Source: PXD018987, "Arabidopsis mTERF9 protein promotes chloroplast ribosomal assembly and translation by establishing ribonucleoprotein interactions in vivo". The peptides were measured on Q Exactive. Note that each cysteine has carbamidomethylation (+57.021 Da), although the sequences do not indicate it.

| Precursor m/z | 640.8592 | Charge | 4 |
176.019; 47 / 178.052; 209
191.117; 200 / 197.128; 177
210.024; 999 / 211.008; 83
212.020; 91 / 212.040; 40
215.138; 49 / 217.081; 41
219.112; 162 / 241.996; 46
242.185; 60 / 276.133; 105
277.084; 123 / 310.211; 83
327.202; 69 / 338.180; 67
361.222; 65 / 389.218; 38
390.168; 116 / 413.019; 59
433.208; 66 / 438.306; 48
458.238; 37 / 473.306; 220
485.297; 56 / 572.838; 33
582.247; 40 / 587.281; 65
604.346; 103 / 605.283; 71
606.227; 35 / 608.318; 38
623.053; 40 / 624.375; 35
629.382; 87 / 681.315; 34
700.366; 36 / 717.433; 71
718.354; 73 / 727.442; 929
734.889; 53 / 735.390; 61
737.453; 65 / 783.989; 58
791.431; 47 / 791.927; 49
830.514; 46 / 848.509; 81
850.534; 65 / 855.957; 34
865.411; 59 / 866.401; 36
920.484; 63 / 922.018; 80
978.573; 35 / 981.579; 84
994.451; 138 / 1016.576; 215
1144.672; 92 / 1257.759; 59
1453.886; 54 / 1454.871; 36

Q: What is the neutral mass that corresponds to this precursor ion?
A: That works out to 2559.408 Da: (m/z − 1.00728) × 4.

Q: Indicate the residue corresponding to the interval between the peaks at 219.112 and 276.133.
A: Gap of 57.021 observed, consistent with residue mass 57.021 for glycine (G).

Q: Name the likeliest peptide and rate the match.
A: FAGLSEIM[Oxidation]EIPVLKGEIIMPTKK (near certain, 99%)

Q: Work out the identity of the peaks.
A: 191.117 [a2] | 197.128 [int. PV] | 217.081 [int. SE] | 219.112 [b2] | 242.185 [int. LK] | 276.133 [b3] | 277.084 [int. M[Oxidation]E] | 310.211 [int. IPV] | 327.202 [int. PTK] | 361.222 [a4] | 389.218 [b4] | 390.168 [int. EIM[Oxidation]] | 438.306 [int. PVLK] | 458.238 [b5-H2O] | 473.306 [y4] | 485.297 [y13^3] | 572.838 [y10^2] | 587.281 [b6-H2O] | 604.346 [y5] | 605.283 [b6] | 624.375 [int. PVLKGE] | 629.382 [y11^2] | 700.366 [b7-H2O] | 717.433 [y6] | 727.442 [y13^2] | 783.989 [y14^2] | 830.514 [y7] | 848.509 [y15^2] | 865.411 [b8] | 866.401 [b8 iso1] | 922.018 [y16^2] | 978.573 [y17^2] | 994.451 [b9] | 1016.576 [y9] | 1144.672 [y10] | 1257.759 [y11] | 1453.886 [y13] | 1454.871 [y13 iso1]

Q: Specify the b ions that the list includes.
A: b2, b3, b4, b6, b8 and b9.

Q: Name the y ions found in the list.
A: y4, y5, y6, y7, y9, y10, y11, y13, y14, y15, y16 and y17.

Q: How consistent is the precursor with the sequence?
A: Using the theoretical m/z of 640.8587, one obtains an error of +0.8 ppm.

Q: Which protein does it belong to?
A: Large ribosomal subunit protein bL31c (RPL31, Q9FWS4), residues 113 to 135.